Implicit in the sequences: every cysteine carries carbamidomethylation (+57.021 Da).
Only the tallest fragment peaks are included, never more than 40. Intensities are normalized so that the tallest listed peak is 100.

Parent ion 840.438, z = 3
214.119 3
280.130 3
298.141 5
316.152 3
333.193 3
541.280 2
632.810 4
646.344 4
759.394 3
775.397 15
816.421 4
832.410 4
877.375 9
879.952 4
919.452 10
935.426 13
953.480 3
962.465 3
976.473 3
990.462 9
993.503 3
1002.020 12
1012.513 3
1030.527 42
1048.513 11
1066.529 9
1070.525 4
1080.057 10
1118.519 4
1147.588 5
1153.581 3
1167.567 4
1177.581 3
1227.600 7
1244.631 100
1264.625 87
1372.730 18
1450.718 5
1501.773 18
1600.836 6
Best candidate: AAAFVGPFGTVEKPVLCPSVTTDR
Reliability: 0.99
Calculated monoisotopic mass: 2518.2890 Da | Share of listed intensity explained: 59% | Bonds covered: 14 of 23 | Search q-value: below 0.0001 | Taxon: Toxoplasma gondii | Observed mass: 2518.292 Da
Peak annotations: b3 (214.119), y7 (775.397), y16 2+ (879.952), y8 (935.426), y17 2+ (953.480), y18-NH3 2+ (993.503), y18 2+ (1002.020), y19 2+ (1030.527), y9 (1048.513), y20 2+ (1080.057), b12 (1147.588), y21 2+ (1153.581), y11-NH3 (1227.600), y11 (1244.631), b14 (1372.730), y13 (1501.773), y14 (1600.836)
Probably co-isolated: EVSVPTFSWEEIQK/2 at m/z 839.93, with b3 (316.152), y5 (646.344), y7 (919.452), y9 (1167.567), y10 (1264.625), y12 (1450.718)

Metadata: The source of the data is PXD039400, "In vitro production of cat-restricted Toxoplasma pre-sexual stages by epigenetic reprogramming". Organisms in this study: Homo sapiens and Toxoplasma gondii RH. Experimental condition: strain: RH AP2XII-1 mAID / AP2XI-2 mAID; material: infected human foreskin fibroblast cells; genotype: AP2XII-1 and AP2XI-2 conditional double knockdown (auxin-inducible degron); treatment: indole-3-acetic acid (AP2 depletion); time: 48 h; medium: DMEM with 10% fetal bovine serum. The protease here was trypsin. MS instrument: Q Exactive HF.